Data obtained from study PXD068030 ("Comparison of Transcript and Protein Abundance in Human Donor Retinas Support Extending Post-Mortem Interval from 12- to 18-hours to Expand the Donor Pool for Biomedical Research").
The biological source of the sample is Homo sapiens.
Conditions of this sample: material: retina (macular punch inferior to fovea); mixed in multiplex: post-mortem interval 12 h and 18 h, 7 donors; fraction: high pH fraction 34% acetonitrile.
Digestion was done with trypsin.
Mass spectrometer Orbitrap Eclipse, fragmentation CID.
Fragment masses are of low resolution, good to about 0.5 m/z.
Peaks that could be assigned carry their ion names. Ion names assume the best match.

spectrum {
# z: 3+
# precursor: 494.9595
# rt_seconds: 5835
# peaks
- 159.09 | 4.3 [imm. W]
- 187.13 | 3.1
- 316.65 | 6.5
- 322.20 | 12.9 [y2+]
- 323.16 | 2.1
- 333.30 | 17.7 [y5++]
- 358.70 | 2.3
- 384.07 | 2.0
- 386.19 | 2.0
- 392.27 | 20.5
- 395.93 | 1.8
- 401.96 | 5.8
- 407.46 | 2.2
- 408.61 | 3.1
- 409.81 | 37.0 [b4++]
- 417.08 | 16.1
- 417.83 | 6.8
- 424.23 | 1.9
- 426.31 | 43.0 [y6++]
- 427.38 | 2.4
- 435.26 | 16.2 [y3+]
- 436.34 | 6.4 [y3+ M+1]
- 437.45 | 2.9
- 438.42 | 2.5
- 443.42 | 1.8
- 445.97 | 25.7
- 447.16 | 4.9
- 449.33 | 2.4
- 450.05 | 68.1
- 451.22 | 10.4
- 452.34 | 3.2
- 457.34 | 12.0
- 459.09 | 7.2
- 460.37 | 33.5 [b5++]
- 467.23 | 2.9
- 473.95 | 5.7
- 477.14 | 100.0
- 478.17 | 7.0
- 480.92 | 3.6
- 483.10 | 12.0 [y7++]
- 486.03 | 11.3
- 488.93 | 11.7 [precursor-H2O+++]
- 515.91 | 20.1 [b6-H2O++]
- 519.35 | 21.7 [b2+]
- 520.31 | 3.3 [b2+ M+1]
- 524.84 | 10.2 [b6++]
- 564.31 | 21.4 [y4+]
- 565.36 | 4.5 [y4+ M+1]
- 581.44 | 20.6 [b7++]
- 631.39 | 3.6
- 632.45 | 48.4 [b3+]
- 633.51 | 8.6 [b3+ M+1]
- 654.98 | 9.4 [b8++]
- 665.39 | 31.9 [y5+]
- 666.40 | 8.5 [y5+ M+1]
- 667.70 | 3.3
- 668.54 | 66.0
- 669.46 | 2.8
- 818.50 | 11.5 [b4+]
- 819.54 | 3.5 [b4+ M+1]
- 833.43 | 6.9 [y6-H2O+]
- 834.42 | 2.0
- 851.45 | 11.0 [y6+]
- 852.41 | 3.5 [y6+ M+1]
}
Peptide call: [+304.2071]-TLLWTELFR (confidence 0.99)
Molecular formula: C65[13C]7H112N14[15N]2O17 | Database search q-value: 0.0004 | Neutral mass: 1481.857 Da | Residues whose order the peaks leave open: T1-L2